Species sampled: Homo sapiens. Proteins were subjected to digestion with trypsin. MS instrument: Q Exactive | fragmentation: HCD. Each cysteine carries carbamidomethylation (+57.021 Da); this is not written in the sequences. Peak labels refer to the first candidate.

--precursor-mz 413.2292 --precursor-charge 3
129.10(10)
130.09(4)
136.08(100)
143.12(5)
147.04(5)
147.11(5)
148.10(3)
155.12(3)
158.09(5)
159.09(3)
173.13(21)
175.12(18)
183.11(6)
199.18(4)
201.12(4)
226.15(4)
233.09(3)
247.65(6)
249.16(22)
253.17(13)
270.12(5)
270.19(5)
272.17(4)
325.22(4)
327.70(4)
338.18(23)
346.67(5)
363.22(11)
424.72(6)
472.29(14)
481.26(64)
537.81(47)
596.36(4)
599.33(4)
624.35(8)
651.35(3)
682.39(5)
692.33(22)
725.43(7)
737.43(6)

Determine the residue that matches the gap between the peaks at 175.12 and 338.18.
They sit 163.06 apart, and that matches tyrosine (Y) (residue mass 163.06).

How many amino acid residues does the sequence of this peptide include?
It has 9 residues.

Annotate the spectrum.
m/z 136.08: immonium Y
m/z 158.09: y1-NH3
m/z 175.12: y1
m/z 249.16: a2
m/z 270.19: int LR
m/z 338.18: y2
m/z 346.67: y5++
m/z 424.72: y6++
m/z 481.26: y7++
m/z 537.81: y8++
m/z 692.33: y5

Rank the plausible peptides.
  YLLRPQEYR	secure, 99%